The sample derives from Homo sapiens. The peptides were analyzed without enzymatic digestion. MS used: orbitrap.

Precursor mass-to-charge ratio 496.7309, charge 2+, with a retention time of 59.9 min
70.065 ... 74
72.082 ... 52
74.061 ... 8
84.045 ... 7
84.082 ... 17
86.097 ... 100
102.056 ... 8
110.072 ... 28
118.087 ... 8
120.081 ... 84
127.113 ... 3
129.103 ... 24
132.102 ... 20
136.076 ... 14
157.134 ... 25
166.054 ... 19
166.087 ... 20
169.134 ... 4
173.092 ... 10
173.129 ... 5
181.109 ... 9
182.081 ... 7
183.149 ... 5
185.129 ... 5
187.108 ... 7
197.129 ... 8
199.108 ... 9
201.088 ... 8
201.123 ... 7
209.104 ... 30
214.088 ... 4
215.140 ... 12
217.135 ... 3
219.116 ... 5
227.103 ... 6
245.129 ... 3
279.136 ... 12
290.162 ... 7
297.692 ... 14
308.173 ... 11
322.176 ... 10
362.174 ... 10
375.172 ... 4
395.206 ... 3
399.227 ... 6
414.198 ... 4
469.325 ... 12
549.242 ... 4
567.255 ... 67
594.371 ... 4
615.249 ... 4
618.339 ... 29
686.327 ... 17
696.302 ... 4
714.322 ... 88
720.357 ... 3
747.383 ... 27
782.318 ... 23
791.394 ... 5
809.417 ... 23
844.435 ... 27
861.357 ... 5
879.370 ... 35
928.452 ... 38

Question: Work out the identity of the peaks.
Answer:
| m/z | ion |
|---|---|
| 86.097 | immonium L/I |
| 714.322 | b7 |
| 120.081 | immonium F |
| 567.255 | b6 |
| 72.082 | immonium V |
| 209.104 | b2 |
| 110.072 | immonium H |
| 132.102 | y1 |
| 686.327 | a7 |
| 279.136 | y2 |
| 215.140 | y2-CH4SO |
| 308.173 | b3 |
| 181.109 | a2 |
| 290.162 | b3-H2O |
| 187.108 | int(VS) |
| 861.357 | b8 |
| 791.394 | y8-CH4SO |
| 549.242 | b6-H2O |
| 395.206 | b4 |
| 720.357 | y7-CH4SO |

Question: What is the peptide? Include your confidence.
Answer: HAVSGDFM(ox)L
ID confidence: 99%
Alternative assignments: none close